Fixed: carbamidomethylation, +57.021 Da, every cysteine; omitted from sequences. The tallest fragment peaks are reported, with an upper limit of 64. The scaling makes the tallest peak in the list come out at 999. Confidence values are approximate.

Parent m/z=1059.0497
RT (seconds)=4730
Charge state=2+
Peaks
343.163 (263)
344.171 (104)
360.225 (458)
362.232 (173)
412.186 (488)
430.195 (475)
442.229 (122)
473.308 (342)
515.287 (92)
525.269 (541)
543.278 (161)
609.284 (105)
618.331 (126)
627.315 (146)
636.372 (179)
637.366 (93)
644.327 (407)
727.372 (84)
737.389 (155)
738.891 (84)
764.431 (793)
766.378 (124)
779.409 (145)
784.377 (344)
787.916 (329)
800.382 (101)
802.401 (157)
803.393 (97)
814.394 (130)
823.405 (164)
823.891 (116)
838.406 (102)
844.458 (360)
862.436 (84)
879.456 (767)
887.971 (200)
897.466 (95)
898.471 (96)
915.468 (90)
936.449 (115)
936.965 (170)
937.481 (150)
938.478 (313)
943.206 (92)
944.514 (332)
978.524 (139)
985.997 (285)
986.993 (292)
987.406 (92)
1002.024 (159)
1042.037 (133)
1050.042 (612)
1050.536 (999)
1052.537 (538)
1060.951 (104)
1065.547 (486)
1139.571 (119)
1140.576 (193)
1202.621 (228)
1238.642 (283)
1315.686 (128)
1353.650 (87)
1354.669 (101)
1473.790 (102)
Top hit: NDLSITGTLHSVDQYLNVK (99%)
Modifications: none; Monoisotopic mass: 2116.0800 Da; Intensity explained: 78%; Bonds covered: 17 of 18; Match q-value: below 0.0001; Measured neutral mass: 2116.085 Da; Order taken from the database: G7-T8
Assignments: 343.163 (b3); 360.225 (y3); 412.186 (b4-H2O); 430.195 (b4); 473.308 (y4); 515.287 (a5); 525.269 (b5-H2O); 543.278 (b5); 636.372 (y5); 644.327 (b6); 737.389 (y13++); 764.431 (y6); 779.409 (y14-NH3++); 784.377 (b8-H2O); 787.916 (y14++); 802.401 (b8); 814.394 (b15-NH3++); 844.458 (y15++); 862.436 (y7-NH3); 879.456 (y7); 887.971 (y16++); 897.466 (b9-H2O); 898.471 (b9-H2O iso1); 915.468 (b9); 936.449 (b17++); 944.514 (y17++); 978.524 (y8); 985.997 (b18++); 1002.024 (y18++); 1050.042 (p-H2O++); 1050.536 (p-NH3++); 1052.537 (b10); 1065.547 (y9); 1139.571 (b11); 1202.621 (y10); 1238.642 (b12); 1315.686 (y11); 1353.650 (b13); 1473.790 (y13)

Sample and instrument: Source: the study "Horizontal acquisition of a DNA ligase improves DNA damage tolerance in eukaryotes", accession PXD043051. Sample source (organism): Adineta vaga. The sample: material: whole animal soluble protein extract. The peptides result from digestion with trypsin. The data come from timsTOF Pro.